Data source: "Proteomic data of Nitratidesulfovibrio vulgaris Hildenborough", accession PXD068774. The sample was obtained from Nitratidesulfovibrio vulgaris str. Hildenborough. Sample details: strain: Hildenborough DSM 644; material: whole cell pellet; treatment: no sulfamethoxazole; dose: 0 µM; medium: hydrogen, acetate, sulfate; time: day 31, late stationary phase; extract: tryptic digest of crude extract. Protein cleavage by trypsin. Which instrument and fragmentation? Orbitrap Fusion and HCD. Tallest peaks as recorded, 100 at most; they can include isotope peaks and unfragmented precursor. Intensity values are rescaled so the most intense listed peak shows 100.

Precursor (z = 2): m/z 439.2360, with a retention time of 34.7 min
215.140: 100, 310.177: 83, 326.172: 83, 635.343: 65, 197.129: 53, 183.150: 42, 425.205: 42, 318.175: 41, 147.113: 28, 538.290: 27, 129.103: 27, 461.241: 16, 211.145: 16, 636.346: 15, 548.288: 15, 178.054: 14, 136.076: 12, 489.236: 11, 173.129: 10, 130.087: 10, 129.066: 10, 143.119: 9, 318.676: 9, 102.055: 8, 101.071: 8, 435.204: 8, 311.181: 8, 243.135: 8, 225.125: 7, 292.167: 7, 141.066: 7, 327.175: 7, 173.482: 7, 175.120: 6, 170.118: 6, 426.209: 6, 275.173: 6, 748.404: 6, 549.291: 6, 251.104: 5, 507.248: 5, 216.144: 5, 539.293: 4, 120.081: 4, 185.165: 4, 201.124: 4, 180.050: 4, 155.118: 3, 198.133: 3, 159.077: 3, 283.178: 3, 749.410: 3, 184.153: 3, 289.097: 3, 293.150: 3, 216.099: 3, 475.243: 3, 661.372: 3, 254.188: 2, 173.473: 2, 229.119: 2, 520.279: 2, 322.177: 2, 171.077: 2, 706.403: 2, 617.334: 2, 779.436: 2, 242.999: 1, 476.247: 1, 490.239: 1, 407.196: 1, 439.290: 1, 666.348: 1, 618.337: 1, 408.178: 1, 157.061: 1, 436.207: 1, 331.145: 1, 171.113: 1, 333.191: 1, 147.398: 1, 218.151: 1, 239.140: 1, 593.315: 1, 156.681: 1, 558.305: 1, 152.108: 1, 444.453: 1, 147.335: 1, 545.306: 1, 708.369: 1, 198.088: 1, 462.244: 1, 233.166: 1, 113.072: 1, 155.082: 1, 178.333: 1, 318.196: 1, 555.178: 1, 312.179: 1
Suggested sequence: ELPIDYK, high
Mods: none | Formula: C41H64N8O13 | Calculated mass: 876.4593 Da | Intensity explained: 71% | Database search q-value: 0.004 | Source protein: Small ribosomal subunit protein bS18 (rpsR, Q72DH2) | Protein positions: 21-27 | Species: Nitratidesulfovibrio vulgaris | Measured neutral mass: 876.457 Da | Stretches of unproven order: E1-L2
Fragment annotation: y1 at 147.113, y2 at 310.177, y3 at 425.205, y4 at 538.290, y5 at 635.343, y5++ at 318.175, b2 at 243.135, y1-H2O at 129.103, y1-NH3 at 130.087, y2-H2O at 292.167, y2-NH3 at 293.150, y3-H2O at 407.196, y3-NH3 at 408.178, y4-H2O at 520.279, y5-H2O at 617.334, b2-H2O at 225.125, b3-H2O at 322.177, a1 at 102.055, a2 at 215.140, int(LP-CO) at 183.150, int(ID-CO) at 201.124, int(LP) at 211.145, int(ID) at 229.119, int(PID) at 326.172, int(PIDY) at 489.236, Imm-Y at 136.076, int(LP-CO) isotope at 184.153, a2 isotope at 216.144, y2 isotope at 311.181, y5++ isotope at 318.676, int(PID) isotope at 327.175, y3 isotope at 426.209, int(PIDY) isotope at 490.239, y4 isotope at 539.293, y5 isotope at 636.346
Another precursor seems to contribute: GASILC[Carbamidomethyl]GAK (2+), giving b2 at 129.066, b3 at 216.099, y2 at 218.151, y3 at 275.173, y4 at 435.204, y5 at 548.288, y6 at 661.372, y7 at 748.404